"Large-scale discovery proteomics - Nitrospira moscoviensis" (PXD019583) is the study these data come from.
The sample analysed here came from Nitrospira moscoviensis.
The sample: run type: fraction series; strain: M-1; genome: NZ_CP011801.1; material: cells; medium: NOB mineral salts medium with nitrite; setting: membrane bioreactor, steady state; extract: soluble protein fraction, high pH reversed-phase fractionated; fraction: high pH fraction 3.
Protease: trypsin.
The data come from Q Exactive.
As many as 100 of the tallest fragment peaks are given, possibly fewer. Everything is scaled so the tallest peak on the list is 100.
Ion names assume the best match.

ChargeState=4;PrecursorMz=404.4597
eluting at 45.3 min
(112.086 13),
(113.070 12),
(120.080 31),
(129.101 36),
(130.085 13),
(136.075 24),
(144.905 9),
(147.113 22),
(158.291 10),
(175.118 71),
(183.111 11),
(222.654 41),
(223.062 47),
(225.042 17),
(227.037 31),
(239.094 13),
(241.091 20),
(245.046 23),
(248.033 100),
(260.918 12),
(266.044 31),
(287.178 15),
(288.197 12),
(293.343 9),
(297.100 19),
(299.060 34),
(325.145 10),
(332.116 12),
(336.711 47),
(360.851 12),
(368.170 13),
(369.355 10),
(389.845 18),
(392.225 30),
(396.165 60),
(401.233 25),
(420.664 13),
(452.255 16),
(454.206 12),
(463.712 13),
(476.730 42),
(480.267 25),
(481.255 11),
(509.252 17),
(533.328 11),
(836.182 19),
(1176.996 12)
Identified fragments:
175.12,y1
222.65,y3 2+
287.18,y4 2+
336.71,y5 2+
401.23,y6 2+
480.27,y8 2+
392.23,y6-H2O 2+
396.17,b3-H2O
509.25,b4-H2O
112.09,immonium R-NH3
120.08,immonium F
Best candidate: EFHLEGTEVEIRR
Confidence: 0.99
Modified residues: none
Theoretical neutral mass: 1613.8162 Da
Intensity explained: 34%
Bonds covered: 6 of 12
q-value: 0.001
Protein match: SpoVT-AbrB domain-containing protein (NITMOv2_1061, A0A0K2GA82)
Residues: 20-32